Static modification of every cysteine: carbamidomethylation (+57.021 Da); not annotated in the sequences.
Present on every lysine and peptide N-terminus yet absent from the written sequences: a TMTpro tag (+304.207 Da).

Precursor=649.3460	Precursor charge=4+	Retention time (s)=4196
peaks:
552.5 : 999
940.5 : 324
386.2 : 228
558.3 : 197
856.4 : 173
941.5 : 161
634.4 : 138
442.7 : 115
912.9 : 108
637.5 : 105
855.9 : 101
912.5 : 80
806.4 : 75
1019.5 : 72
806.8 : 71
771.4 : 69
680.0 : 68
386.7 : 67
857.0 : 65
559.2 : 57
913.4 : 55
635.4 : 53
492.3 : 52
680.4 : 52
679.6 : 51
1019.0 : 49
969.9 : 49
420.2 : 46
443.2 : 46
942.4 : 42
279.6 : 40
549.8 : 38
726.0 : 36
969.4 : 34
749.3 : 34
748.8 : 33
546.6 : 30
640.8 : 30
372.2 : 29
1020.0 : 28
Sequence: DTLHLVDTSRPDPWVPSAGAR
Match confidence: probable, 90%
Not ruled out: none
Molecular formula: C108[13C]7H181N31[15N]2O35
Precursor mass error: -0.9 ppm
Backbone bonds with an ion: 9 of 20
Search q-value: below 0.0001
Taxon: Streptomyces formicae
Neutral mass: 2593.355 Da
Interpreted peaks: 558.3 -> y6, 279.6 -> y6^2, 940.5 -> y9, 748.8 -> y14^2, 806.4 -> y15^2, 855.9 -> y16^2, 912.9 -> y17^2, 420.2 -> b1, 634.4 -> b3, 771.4 -> b4, 386.2 -> b4^2, 442.7 -> b5^2, 492.3 -> b6^2, 549.8 -> b7^2, 552.5 -> b12^3, 969.4 -> b14^2, 1019.0 -> b15^2, 559.2 -> y6+i, 635.4 -> b3+i, 941.5 -> y9+i

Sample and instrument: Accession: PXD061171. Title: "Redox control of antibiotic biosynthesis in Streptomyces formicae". Sample source (organism): Streptomyces formicae. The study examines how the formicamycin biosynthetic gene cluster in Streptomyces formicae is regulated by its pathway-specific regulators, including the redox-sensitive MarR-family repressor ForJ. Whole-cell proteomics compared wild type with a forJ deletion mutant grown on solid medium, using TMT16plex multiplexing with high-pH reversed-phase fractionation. Recorded for this sample: material: whole-cell biomass; medium: SFM agar; time: 5 days growth. Proteins were proteolysed with trypsin. The instrument was Orbitrap Eclipse, and the fragmentation method was CID. Fragment masses are of low resolution, good to about 0.5 m/z.